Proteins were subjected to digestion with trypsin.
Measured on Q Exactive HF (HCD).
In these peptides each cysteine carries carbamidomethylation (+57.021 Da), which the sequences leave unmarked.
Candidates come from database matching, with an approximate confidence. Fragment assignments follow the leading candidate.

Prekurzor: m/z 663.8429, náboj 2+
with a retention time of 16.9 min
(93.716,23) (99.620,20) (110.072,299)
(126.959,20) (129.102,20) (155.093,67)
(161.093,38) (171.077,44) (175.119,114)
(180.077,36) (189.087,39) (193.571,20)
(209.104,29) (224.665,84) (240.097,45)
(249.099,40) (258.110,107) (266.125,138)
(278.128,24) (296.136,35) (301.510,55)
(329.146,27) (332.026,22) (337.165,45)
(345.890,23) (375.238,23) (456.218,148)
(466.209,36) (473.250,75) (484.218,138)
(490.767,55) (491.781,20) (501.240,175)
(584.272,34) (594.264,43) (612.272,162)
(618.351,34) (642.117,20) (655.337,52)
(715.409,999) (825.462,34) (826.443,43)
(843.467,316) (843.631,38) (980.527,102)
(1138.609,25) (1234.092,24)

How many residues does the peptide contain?
13 residues in total.

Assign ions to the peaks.
ion	m/z
y1 +R	175.12
y3 +TV	375.24
y6 +ATA	618.35
y7 +P	715.41
y8 +Q	843.47
y9 +H	980.53
y9 2+	490.77
y11 +SA	1138.61
b2 +ST	189.09
b5 +SAH	484.22
b6 +Q	612.27
y8-H2O	825.46
y8-NH3	826.44
b2-H2O	171.08
b3-H2O	258.11
b4-H2O	329.15
b5-H2O	466.21
b6-H2O	594.26
a2	161.09
a5	456.22
p-NH3 2+	655.34
int(AH)	209.10
int(HQ)	266.13
int(SAH)	296.14
int(AHQ)	337.17
imm H	110.07

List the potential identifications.
STSAHQPATATVR [99%]

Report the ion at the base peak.
Ion: y7. m/z: 715.409. Corresponds to the last 7 residues (PATATVR), charge 1+.

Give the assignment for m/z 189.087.
The m/z 189.087 peak is b2, meaning the first 2 residues (ST), charge 1+.

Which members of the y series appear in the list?
y1, y3, y6, y7, y8, y9 and y11.

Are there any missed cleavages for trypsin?
Zero missed sites.